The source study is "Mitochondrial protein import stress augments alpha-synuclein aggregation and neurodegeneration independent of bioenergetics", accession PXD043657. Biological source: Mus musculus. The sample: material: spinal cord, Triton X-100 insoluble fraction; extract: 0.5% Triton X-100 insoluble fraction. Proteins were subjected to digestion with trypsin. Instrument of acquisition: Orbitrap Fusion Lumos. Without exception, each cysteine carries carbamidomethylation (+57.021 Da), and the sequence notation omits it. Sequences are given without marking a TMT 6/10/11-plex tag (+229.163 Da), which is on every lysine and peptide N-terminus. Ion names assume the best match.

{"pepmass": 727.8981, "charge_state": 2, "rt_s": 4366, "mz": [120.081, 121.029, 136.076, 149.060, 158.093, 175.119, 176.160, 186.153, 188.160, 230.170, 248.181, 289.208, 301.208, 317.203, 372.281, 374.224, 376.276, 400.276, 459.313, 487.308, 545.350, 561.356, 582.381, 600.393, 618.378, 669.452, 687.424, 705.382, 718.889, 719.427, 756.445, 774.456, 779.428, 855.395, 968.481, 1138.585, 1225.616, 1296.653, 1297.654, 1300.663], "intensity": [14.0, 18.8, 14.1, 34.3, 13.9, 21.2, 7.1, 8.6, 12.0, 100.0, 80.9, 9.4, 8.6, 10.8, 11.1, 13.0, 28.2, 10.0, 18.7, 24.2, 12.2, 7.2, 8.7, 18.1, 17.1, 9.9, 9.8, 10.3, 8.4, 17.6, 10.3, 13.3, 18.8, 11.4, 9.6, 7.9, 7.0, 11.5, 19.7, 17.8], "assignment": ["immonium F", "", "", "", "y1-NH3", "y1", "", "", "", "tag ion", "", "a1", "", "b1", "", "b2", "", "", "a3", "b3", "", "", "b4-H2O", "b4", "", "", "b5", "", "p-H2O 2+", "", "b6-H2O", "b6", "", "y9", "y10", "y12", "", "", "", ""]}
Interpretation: SGLLSSFGGSTGR, probability 99%
Molecular formula: C59[13C]4H104N17[15N]O21 | Monoisotopic mass: 1453.7728 Da | Mass error: +6.1 ppm | Share of listed intensity explained: 46% | Protein's organism: Mus musculus | Neutral mass: 1453.782 Da | Stretches of unproven order: F7-G12